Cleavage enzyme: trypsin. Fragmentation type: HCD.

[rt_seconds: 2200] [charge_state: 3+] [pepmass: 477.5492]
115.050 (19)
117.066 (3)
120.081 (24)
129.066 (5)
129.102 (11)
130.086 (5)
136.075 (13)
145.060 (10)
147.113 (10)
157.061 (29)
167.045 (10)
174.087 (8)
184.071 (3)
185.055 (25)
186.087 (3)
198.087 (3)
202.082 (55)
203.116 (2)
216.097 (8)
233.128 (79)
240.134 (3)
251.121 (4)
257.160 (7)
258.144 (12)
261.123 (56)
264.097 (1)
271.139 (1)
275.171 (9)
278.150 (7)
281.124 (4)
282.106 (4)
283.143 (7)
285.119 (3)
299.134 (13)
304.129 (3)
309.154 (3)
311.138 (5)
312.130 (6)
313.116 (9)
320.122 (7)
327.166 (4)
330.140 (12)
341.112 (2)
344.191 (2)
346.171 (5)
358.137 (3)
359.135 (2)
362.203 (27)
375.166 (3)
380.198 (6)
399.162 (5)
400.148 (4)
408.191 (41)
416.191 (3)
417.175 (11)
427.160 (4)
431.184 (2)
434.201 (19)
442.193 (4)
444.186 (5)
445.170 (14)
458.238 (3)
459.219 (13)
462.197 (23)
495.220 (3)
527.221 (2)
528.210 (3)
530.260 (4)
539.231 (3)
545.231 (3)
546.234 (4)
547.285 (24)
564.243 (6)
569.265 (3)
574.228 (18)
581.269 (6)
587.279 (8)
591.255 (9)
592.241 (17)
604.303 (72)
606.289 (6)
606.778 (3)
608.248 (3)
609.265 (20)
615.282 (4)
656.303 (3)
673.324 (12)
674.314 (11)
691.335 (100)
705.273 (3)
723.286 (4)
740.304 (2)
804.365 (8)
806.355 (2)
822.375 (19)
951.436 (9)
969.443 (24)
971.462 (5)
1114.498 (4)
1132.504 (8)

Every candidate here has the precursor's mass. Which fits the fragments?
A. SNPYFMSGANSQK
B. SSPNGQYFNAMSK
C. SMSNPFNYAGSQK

Answer: A
b and y ion matches: 16 for A, 1 for B and 5 for C.

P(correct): 99%
Matched peaks: y7 (691.335), int PY-CO (233.128), y6 (604.303), int PY (261.123), b2 (202.082), int PYF (408.191), y3 (362.203), b2-NH3 (185.055), y5 (547.285), y9 (969.443), imm. F (120.081), b4 (462.197), b5 (609.265), a4 (434.201), y8 (822.375), b5-NH3 (592.241), b4-NH3 (445.170), imm. Y (136.075), y4-NH3 (459.219), b3 (299.134), y2-NH3 (258.144), y7-H2O (673.324), int NSQ (330.140), y1-H2O (129.102), y7-NH3 (674.314), y1 (147.113), int SG (145.060), b5-H2O (591.255), y9-H2O (951.436), y2 (275.171), y6-NH3 (587.279), a2 (174.087), y10 (1132.504), int SQ (216.097), y8-H2O (804.365), int YF-CO (283.143), y2-H2O (257.160), a5 (581.269), int NSQ-H2O (312.130), b4-H2O (444.186), y7++ (346.171), int YF (311.138), int GA (129.066), y1-NH3 (130.086), y5-NH3 (530.260), b3-NH3 (282.106), y11++ (615.282), b6-NH3 (723.286), b3-H2O (281.124), y10-H2O (1114.498), int AN (186.087), b2-H2O (184.071), int SG-CO (117.066), y4-H2O (458.238), int PYFM (539.231), int NPY (375.166), int SQ-H2O (198.087), b6 (740.304), y3-H2O (344.191), a3 (271.139)